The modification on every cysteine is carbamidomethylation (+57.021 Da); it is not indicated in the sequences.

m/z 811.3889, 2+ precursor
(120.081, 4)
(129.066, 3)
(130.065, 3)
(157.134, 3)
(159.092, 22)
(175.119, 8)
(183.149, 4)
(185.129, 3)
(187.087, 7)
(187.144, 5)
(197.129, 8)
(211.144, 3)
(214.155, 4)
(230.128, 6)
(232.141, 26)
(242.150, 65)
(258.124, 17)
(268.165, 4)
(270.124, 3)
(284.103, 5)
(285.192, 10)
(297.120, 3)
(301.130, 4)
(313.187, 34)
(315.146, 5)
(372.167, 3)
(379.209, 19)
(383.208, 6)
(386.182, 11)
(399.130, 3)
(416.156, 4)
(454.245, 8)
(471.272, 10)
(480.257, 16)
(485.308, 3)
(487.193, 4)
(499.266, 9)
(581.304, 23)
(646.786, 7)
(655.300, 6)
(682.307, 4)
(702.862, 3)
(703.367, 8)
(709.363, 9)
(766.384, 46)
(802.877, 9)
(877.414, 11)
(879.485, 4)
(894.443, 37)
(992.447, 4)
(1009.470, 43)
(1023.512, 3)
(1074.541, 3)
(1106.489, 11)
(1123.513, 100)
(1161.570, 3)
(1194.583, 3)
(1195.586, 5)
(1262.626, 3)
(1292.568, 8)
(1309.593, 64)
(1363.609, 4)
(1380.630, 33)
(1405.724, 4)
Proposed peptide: GAIAWNDQGQTTFGR 99%
Modified residues: none; Molecular formula: C70H104N22O23; Theoretical neutral mass: 1620.7645 Da; Error: -0.8 ppm; Protein match: Slr0280 protein (slr0280, P74396); Organism: Synechocystis sp.
Annotated peaks: 120.081 = Imm-F, 129.066 = b2, 157.134 = internal-AI-CO, 159.092 = Imm-W, 175.119 = y1, 185.129 = internal-AI, 214.155 = a3, 230.128 = internal-AW-CO, 232.141 = y2, 242.150 = b3, 258.124 = internal-AW, 285.192 = a4, 301.130 = internal-WN, 313.187 = b4, 372.167 = internal-AWN, 379.209 = y3, 416.156 = internal-WND, 471.272 = a5, 480.257 = y4, 487.193 = internal-AWND, 499.266 = b5, 581.304 = y5, 646.786 = y11-NH3++, 655.300 = y11++, 682.307 = y12-NH3++, 709.363 = y6, 766.384 = y7, 802.877 = p-NH3++, 877.414 = y8-NH3, 894.443 = y8, 992.447 = y9-NH3, 1009.470 = y9, 1106.489 = y10-NH3, 1123.513 = y10, 1292.568 = y11-NH3, 1309.593 = y11, 1363.609 = y12-NH3, 1380.630 = y12

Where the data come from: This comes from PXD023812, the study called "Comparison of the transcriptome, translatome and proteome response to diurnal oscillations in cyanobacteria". This sample is of Synechocystis sp. PCC 6803 substr. GT-I origin. Sample conditions: strain: PCC 6803 substrain GT-I; material: cells; medium: BG-11; setting: turbidostat photobioreactor, artificial day-night light regime, 7% CO2. Protease: trypsin. Run on Q Exactive HF, fragmented with HCD.